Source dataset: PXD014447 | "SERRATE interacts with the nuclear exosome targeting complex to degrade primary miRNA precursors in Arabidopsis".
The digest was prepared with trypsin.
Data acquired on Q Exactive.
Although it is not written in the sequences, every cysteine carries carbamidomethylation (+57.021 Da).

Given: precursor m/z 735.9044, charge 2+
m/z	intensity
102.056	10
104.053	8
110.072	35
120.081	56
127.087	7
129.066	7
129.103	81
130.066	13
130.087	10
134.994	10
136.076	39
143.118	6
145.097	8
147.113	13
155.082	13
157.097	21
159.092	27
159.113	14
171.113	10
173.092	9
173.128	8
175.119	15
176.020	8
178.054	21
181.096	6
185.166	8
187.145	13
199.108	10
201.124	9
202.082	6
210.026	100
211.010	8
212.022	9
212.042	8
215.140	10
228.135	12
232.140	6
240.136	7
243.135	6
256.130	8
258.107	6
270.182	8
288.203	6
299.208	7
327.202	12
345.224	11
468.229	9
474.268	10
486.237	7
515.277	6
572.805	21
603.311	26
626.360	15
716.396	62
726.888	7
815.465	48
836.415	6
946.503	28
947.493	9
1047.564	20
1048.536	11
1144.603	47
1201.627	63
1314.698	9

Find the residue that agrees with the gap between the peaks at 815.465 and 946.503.
The difference is 131.038, which corresponds to methionine (M), residue mass 131.040.

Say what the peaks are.
175.119 -> y(1) | 232.140 -> y(2) | 345.224 -> y(3) | 474.268 -> y(4) | 603.311 -> y(5) | 716.396 -> y(6) | 815.465 -> y(7) | 946.503 -> y(8) | 1144.603 -> y(10) | 572.805 -> y(10) 2+ | 1201.627 -> y(11) | 1314.698 -> y(12) | 157.097 -> b(2) | 270.182 -> b(3) | 327.202 -> b(4) | 515.277 -> y(9)-H2O 2+ | 129.103 -> a(2) | 299.208 -> a(4) | 127.087 -> int. GP-CO | 143.118 -> int. IG-CO | 155.082 -> int. GP | 171.113 -> int. IG | 181.096 -> int. PT-H2O | 199.108 -> int. PT | 215.140 -> int. IE-CO | 243.135 -> int. IE | 256.130 -> int. GPT | 102.056 -> imm E | 104.053 -> imm M

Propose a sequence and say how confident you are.
GVIGPTMVIEELGR - 99%

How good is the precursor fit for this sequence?
m/z (calc) = 735.9029; error = +2.1 ppm.

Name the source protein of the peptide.
ENHANCED DISEASE RESISTANCE protein (DUF1336) (At5g35180, F4JYC1), residues 108 to 121; the same sequence is also encoded elsewhere (other genes: 2).